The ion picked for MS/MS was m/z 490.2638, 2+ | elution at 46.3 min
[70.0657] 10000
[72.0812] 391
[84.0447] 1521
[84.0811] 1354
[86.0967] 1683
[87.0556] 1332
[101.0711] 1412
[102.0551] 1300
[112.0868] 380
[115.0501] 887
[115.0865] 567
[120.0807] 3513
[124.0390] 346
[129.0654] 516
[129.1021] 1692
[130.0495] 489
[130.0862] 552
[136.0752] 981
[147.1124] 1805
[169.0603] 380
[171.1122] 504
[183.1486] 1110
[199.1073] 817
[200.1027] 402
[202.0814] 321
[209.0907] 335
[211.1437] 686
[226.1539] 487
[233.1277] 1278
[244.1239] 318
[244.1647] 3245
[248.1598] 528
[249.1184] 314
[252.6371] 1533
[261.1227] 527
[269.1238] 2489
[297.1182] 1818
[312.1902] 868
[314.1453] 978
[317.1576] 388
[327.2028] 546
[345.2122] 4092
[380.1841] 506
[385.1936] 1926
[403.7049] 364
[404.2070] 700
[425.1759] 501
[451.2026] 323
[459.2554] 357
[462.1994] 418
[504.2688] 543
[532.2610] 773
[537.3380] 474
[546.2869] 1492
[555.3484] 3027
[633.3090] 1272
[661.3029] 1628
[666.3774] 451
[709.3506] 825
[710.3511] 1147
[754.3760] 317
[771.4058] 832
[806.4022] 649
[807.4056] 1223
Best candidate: [-17.0265]-QGGAQPLTPK
Confidence in the match: 0.99
Also possible: n/a
Mods: cyclisation to pyroglutamate on the N-terminus
Chemical formula: C43H70N12O14
Theoretical neutral mass: 978.5134 Da
Bond coverage: 6 of 9
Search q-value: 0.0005
From protein: E3 ubiquitin-protein ligase TRIM56 (Trim56, Q80VI1)
Observed mass: 978.513 Da
Marked peaks:
* 70.0657 = immonium P
* 84.0447 = a1
* 84.0811 = immonium K-NH3
* 86.0967 = immonium L/I
* 101.0711 = immonium Q
* 129.0654 = internal-GA
* 129.1021 = y1-H2O
* 130.0862 = y1-NH3
* 147.1124 = y1
* 169.0603 = b2
* 171.1122 = internal-TP-CO
* 183.1486 = internal-PL-CO
* 199.1073 = internal-TP
* 200.1027 = internal-AQ
* 211.1437 = internal-PL
* 226.1539 = y2-H2O
* 244.1647 = y2
* 269.1238 = a4
* 297.1182 = b4
* 312.1902 = internal-PLT
* 314.1453 = internal-GGAQ
* 327.2028 = y3-H2O
* 345.2122 = y3
* 425.1759 = b5
* 537.3380 = y5-H2O
* 555.3484 = y5
* 666.3774 = y6-NH3
Likely co-fragmented peptide: GGNRFEPYSNPTK/3 at m/z 489.57, with b2 115.0501, y2 248.1598, b4 385.1936, y4 459.2554, b5 532.2610, y5 546.2869, b6 661.3029, y6 709.3506, y7 806.4022

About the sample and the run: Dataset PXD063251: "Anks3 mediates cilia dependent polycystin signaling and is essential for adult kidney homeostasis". The sample derives from Mus musculus. Sample conditions: strain: Pkd1 flox/flox; Pax8rtTA; TetOCre; material: primary kidney cell culture; extract: anti-Anks3 immunoprecipitate, 75 kDa gel band. Enzymatic digestion was performed using trypsin. Source instrument: Q Exactive Plus.